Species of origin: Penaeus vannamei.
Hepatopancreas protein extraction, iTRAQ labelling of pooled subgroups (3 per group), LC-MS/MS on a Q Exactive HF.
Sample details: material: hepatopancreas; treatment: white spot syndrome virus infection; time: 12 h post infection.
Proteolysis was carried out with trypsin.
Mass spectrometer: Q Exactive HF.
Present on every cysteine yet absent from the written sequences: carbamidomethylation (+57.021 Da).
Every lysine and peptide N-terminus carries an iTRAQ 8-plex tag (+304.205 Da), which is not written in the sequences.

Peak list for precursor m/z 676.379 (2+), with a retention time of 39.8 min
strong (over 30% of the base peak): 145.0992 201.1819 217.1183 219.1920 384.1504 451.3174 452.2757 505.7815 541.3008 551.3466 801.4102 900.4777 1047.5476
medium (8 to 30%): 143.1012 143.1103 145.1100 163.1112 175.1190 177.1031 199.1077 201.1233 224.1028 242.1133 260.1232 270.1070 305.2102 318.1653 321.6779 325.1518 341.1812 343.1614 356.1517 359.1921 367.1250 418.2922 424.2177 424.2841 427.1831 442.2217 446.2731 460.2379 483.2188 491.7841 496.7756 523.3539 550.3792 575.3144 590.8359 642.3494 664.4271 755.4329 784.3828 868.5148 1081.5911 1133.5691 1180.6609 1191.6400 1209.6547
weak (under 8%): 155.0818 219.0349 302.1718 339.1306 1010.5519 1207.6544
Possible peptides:
1) FVPQ[Deamidated]EALSR: 98%
PTMs: deamidation on Q4 | Molecular formula: C54[13C]7H98N15[15N]O18 | Share of listed intensity explained: 26% | Backbone bonds with an ion: 5 of 8 | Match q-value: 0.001 | Order not shown by the fragments: P3-Q4, A6-S8
Fragment ions: y7+ (801.4102), b1+ (452.2757), y8+ (900.4777), b2+ (551.3466), y1+ (175.1190), cleaved tag (305.2102), y4+ (446.2731), y5+ (575.3144), a1+ (424.2841), a2+ (523.3539), y7-NH3+ (784.3828), internal PQ[Deamidated]EA (427.1831)